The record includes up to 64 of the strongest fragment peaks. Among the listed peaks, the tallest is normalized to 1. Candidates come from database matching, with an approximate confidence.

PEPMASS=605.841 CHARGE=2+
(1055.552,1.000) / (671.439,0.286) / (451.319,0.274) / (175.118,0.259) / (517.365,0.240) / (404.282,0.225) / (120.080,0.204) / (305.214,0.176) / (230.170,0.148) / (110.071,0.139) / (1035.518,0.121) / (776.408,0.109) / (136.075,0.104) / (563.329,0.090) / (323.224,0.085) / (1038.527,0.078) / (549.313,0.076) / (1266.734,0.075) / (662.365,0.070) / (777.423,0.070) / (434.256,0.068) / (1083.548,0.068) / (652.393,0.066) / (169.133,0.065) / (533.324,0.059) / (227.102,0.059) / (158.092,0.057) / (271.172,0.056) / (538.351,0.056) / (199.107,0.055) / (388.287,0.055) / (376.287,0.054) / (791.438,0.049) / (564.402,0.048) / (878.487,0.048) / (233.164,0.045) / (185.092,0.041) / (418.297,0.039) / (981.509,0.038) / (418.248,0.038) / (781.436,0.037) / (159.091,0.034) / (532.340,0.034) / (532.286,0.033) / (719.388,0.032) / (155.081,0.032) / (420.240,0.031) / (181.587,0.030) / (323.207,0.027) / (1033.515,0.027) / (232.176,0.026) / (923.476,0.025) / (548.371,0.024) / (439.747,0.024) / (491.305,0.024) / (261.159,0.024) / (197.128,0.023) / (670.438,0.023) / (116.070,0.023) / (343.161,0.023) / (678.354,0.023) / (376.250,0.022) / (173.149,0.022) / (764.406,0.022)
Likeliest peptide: [+304.2071]-EVENFLR, 0.99
Modified residues: a TMTpro tag on the N-terminus
Formula: C48[13C]7H88N12[15N]2O16
Monoisotopic mass: 1209.6678 Da
Share of listed intensity explained: 23%
Bond coverage: 6 of 6
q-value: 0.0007
Taxon: Mus musculus
Residues whose order the peaks leave open: none
Identified fragments:
mz,ion
120.080,imm(F)
158.092,y1-NH3
175.118,y1
305.214,intact tag
343.161,int(VEN)
418.248,y3-NH3
434.256,b1
532.286,y4-NH3
533.324,b2
549.313,y4
662.365,b3
678.354,y5
776.408,b4
777.423,y6
923.476,b5

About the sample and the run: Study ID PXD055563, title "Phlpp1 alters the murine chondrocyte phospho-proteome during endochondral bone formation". Sample organism: Mus musculus. enzyme=trypsin. The peptides were measured on Orbitrap Fusion Lumos.